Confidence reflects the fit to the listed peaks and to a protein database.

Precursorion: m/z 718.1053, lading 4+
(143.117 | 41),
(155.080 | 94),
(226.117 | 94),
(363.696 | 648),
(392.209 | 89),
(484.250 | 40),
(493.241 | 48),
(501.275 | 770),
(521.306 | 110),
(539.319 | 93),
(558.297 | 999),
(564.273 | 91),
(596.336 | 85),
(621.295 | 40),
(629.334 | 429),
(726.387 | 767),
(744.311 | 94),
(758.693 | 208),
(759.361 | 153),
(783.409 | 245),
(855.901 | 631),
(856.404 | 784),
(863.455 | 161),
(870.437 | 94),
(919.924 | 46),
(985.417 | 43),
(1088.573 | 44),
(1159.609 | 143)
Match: GLTGPIGPP[Oxidation]GPAGAP[Oxidation]GDKGESGPSGPAGPTGAR [doubtful, 35%] or another sequence or form [leaning, 65%]
Precursor neutral mass: 2868.392 Da
Peak assignments:
y5	501.275
y6 +G	558.297
y7 +A	629.334
y8 +P	726.387
y8++	363.696
y9 +G	783.409
y9++	392.209
y10 +S	870.437
y11++ +P	484.250
y19++	855.901
y21++ +GA	919.924
y26+++	758.693
b6	539.319
b7 +G	596.336
b10 +PP[Oxidation]G	863.455
b13 +PAG	1088.573
b14 +A	1159.609
b6-H2O	521.306
a2	143.117
int. GP	155.080
int. GPA	226.117
int. PP[Oxidation]GPAG	493.241
y19++ iso1	856.404

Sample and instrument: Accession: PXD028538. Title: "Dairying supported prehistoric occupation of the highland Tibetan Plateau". The biological material was derived from Homo sapiens. Experimental condition: extract: SP3 protein extraction, tryptic peptides. The proteins were cleaved with trypsin. The experiment used Q Exactive as its mass spectrometer.